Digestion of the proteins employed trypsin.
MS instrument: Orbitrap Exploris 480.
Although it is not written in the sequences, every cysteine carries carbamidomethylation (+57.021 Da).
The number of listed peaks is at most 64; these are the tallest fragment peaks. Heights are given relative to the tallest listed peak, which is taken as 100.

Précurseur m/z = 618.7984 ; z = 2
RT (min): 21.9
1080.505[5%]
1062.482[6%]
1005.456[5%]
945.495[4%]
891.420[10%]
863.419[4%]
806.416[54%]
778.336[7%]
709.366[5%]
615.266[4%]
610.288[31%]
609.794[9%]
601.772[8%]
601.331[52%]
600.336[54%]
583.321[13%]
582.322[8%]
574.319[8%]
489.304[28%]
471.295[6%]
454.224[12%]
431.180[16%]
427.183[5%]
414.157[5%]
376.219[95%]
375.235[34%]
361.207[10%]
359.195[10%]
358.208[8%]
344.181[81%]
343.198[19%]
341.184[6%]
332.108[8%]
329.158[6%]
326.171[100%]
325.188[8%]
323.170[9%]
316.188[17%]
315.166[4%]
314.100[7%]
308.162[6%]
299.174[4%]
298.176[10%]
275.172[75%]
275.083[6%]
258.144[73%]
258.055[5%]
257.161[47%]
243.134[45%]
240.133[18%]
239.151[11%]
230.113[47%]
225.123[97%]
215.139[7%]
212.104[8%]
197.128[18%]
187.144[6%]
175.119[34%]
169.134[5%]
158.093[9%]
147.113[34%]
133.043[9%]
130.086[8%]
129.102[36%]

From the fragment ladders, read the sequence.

With m/z 618.7984 and charge 2+, the precursor has a neutral mass of 1235.582 Da.

We read the y series from the C-terminus, starting from water plus a proton (19.018):
y1 175.119: +156.101 = R
y? 709.366: +534.247 = a gap of unknown composition
y? 806.416: +97.050 = P
Delta mass, final y ion to intact peptide (MH+): 430.17 = a gap of unknown composition

Series: b; read from: N-terminus; start: a proton (1.007):
b2 275.083: +274.076 = maybe C(+57.02) + N; order not shown
b3 431.180: +156.097 = R
b5 615.266: +184.086 = maybe P + S; order not shown
b6 778.336: +163.070 = Y
b7 891.420: +113.084 = L/I
b8 1005.456: +114.036 = N
b9 1062.482: +57.026 = G
Final b -> MH+ less water: 156.10 = R

The complement of y 709.366 lies 87.04 from b 615.266: S

These steps get as far as <274.076>RPSYLNGR, leaving the gaps open. I and L are not distinguished.

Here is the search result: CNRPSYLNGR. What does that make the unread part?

C[Carbamidomethyl]N weighs 274.074, for the gap of 274.076.
Whole peptide: calculated 1235.583 Da, measured 1235.582.

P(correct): 99%
Fragment assignments: a1 = 133.043 | y1-NH3 = 158.093 | y1 = 175.119 | b2-NH3 = 258.055 | b2 = 275.083 | y3-NH3 = 329.158 | b3-NH3 = 414.157 | b3 = 431.180 | precursor-H2O 2+ = 609.794 | precursor-NH3 2+ = 610.288 | b5 = 615.266 | y6 = 709.366 | b6 = 778.336 | y7 = 806.416 | a7 = 863.419 | b7 = 891.420 | y8-NH3 = 945.495 | b8 = 1005.456 | b9 = 1062.482